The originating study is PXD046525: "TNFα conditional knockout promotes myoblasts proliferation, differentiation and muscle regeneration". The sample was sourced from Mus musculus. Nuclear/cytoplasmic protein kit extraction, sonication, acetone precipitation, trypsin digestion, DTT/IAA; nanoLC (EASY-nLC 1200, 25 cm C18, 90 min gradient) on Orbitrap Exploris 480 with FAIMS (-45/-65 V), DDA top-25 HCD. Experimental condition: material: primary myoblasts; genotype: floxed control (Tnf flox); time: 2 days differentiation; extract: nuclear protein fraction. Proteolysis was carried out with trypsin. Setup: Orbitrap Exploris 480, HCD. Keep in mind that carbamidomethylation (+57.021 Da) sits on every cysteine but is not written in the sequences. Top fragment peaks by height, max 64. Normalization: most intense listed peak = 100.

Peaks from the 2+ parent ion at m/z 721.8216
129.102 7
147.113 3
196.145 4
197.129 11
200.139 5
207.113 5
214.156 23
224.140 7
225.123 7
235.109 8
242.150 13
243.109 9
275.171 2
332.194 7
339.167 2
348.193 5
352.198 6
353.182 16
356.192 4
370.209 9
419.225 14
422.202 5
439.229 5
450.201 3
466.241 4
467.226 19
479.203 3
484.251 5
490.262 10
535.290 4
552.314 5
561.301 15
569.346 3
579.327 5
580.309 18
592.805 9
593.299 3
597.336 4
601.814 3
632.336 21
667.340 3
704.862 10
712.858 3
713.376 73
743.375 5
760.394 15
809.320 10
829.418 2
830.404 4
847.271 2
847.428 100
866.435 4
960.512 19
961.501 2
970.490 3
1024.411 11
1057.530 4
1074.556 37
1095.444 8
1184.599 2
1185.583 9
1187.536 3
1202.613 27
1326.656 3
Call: SFIASQGTGN[Deamidated]SCGR [45%]
Precursor neutral mass: 1441.629 Da
Fragment ions: 207.11 [a2+] | 235.11 [b2+] | 348.19 [b3+] | 419.23 [b4+] | 479.20 [y4+] | 809.32 [y8+] | 1024.41 [y10+] | 1095.44 [y11+]